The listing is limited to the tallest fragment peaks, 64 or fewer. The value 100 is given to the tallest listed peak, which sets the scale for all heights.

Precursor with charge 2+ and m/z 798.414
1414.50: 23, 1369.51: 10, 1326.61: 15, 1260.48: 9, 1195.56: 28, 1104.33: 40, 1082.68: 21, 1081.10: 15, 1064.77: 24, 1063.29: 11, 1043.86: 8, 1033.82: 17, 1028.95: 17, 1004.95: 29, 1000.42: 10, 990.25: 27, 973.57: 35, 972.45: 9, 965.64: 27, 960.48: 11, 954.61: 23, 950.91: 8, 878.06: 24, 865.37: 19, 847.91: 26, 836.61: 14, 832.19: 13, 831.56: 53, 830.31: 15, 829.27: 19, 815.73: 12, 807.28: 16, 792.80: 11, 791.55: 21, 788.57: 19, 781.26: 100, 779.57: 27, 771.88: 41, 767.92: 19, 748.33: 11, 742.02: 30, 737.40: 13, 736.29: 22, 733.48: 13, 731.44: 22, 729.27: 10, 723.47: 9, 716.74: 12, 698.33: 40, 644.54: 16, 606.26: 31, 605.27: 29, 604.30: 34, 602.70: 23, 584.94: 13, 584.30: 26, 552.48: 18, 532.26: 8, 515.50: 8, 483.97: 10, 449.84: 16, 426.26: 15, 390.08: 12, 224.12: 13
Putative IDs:
#1 ILAAYSFVSENPER (0.99)
Monoisotopic mass: 1594.7991 Da; Share of listed intensity explained: 13%; Bonds covered: 7 of 13; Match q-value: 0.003; Precursor neutral mass: 1594.813 Da
Ions assigned: [(515.50, "y4"), (532.26, "b5"), (644.54, "y5"), (731.44, "y6"), (742.02, "y13++"), (865.37, "b8"), (960.48, "y8-NH3"), (1064.77, "y9"), (1195.56, "b11"), (1369.51, "y12")]

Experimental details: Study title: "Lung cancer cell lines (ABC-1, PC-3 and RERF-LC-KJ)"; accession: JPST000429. This one is from Homo sapiens. Recorded for this sample: strain: ABC-1; material: cells; health: lung adenocarcinoma. Enzymatic digestion was performed using trypsin. MS2 spectra: CID, acquired on LTQ Orbitrap. Low-resolution MS/MS; allow 0.5 m/z on fragment masses.